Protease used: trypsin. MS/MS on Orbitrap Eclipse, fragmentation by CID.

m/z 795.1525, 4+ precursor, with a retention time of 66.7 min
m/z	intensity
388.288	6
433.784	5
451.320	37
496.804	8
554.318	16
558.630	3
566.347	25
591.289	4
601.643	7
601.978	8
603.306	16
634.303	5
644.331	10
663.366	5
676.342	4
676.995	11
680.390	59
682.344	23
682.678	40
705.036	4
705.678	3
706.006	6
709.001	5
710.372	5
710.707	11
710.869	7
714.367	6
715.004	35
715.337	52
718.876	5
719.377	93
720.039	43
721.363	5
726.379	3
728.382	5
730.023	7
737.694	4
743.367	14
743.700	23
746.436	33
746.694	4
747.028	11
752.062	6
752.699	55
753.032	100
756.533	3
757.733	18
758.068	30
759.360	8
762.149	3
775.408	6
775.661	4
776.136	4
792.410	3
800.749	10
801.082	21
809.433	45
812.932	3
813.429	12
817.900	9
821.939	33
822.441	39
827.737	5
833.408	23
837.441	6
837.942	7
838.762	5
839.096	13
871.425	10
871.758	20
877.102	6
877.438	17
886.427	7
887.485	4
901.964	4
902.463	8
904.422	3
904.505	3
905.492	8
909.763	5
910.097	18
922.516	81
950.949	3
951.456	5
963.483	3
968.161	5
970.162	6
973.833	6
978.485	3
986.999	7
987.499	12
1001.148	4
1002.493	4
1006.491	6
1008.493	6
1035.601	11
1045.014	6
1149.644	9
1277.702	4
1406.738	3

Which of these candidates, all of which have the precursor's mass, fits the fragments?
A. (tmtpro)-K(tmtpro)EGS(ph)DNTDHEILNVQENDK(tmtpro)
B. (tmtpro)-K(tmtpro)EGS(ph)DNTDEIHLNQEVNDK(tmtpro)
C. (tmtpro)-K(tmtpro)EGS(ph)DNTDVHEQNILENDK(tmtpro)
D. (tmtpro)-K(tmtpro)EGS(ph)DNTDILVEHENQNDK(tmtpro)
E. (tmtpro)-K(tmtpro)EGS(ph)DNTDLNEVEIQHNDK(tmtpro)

C, that is, (tmtpro)-K(tmtpro)EGS(ph)DNTDVHEQNILENDK(tmtpro). The number of matched b and y ions is 11 for A, 10 for B, 24 for C, 11 for D and 10 for E.

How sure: very strong, 99%
Fragment ions:
433.784 → b2²⁺
451.320 → y1
496.804 → b4-H3PO4²⁺
554.318 → b5-H3PO4²⁺
566.347 → y2
591.289 → b10³⁺
603.306 → b5²⁺
634.303 → b11³⁺
663.366 → y3-NH3
676.995 → b12³⁺
680.390 → y3
715.004 → b13³⁺
715.337 → b13³⁺ M+1
719.377 → b8-H3PO4²⁺
752.699 → b14³⁺
753.032 → b14³⁺ M+1
759.360 → b8-H2O²⁺
792.410 → y4-NH3
809.433 → y4
812.932 → y11-H2O²⁺
813.429 → y11-NH3²⁺
817.900 → b9²⁺
821.939 → y11²⁺
822.441 → y11²⁺ M+1
833.408 → b16³⁺
837.441 → b10-H3PO4²⁺
837.942 → b10-H3PO4²⁺ M+1
871.425 → b17³⁺
871.758 → b17³⁺ M+1
886.427 → b10²⁺
901.964 → b11-H3PO4²⁺
902.463 → b11-H3PO4²⁺ M+1
904.505 → y5-H2O
905.492 → y5-NH3
909.763 → b18³⁺
922.516 → y5
950.949 → b11²⁺
951.456 → b11²⁺ M+1
978.485 → y14-NH3²⁺
986.999 → y14²⁺
987.499 → y14²⁺ M+1
1035.601 → y6
1149.644 → y7
1277.702 → y8
1406.738 → y9